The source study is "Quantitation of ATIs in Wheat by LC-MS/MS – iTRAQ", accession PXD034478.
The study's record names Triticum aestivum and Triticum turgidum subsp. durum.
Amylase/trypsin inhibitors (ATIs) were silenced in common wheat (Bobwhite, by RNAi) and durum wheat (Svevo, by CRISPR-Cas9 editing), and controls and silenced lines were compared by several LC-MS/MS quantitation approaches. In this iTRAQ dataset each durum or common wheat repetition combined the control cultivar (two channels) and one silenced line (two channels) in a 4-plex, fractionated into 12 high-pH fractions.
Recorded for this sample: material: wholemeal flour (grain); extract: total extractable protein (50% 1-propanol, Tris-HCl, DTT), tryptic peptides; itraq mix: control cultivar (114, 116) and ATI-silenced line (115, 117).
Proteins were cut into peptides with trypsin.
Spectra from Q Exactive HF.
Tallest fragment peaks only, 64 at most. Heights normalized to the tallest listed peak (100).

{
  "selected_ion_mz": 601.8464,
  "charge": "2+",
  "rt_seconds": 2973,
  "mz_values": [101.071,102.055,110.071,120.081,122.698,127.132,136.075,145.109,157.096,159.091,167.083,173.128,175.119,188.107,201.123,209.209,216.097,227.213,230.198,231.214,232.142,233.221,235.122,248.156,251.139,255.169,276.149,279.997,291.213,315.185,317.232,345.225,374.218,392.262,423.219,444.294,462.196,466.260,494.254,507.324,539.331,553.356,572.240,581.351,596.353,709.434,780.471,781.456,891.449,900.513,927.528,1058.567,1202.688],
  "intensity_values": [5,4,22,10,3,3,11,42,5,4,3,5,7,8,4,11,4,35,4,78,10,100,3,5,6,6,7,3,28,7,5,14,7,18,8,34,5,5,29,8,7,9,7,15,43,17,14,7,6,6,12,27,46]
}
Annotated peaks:
  291.213 y1+ +K(itraq4)
  392.262 y2+ +T
  539.331 y3+ +F
  596.353 y4+ +G
  709.434 y5+ +I
  780.471 y6+ +A
  927.528 y7+ +F
  276.149 b1+ +(itraq4)-M
  423.219 b2+ +F
  494.254 b3+ +A
  248.156 a1+
  466.260 a3+
  1202.688 precursor+
  120.081 imm. F
  145.109 whole tag
Matches:
  (itraq4)-MFAIGFTK(itraq4) 0.99
Modifications: an iTRAQ 4-plex tag on the N-terminus and an iTRAQ 4-plex tag on K8 | Calculated mass: 1201.6773 Da | Error: +0.8 ppm | Bond coverage: 7 of 7 | Residues whose order the peaks leave open: none